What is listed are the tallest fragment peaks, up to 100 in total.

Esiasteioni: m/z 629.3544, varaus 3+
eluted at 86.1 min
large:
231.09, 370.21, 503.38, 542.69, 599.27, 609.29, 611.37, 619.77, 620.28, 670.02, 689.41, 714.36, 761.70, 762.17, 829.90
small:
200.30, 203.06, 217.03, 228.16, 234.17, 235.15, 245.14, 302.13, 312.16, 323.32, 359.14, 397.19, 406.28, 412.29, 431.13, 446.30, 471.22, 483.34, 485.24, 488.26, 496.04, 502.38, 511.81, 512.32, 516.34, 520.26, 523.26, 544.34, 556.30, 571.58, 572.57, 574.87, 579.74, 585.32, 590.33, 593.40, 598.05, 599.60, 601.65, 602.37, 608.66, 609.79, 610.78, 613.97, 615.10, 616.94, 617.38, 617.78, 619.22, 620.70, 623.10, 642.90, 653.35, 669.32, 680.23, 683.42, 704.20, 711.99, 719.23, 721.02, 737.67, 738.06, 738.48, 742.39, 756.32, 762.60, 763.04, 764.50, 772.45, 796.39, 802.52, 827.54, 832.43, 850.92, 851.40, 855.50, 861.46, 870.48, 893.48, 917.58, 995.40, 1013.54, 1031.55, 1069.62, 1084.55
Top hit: KAIVDSQINDLSVGSVLK [99%]
PTMs: none | Formula: C82H144N22O28 | Calculated monoisotopic mass: 1885.0520 Da | Precursor error: -5.7 ppm | Matched intensity: 26% | Residues the ladder does not order: K1-A2, I3-V4, D5-Q7, V16-K18
Fragment annotation:
200.30 b2
412.29 b4
446.30 y4
503.38 y5
516.34 y10++
542.69 b10++
599.27 b11++
602.37 y6
642.90 b12++
689.41 y7
721.02 b14++
738.06 y14++
742.39 b7
764.50 b15++
802.52 y8
855.50 b8
870.48 b17++ or y17-H2O++
917.58 y9
1013.54 y10-H2O
1031.55 y10
1084.55 b10

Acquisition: Sample source (organism): Prymnesium parvum. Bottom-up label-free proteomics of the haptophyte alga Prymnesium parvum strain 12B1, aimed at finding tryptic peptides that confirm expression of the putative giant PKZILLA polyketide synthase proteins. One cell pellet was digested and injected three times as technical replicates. Sample details: strain: 12B1; material: lyophilized cell pellet; extract: tryptic peptides (urea/SDS lysate). Proteins were proteolysed with trypsin. Instrument: Orbitrap Fusion (fragmentation by CID). Fragment m/z values are accurate only to about 0.5.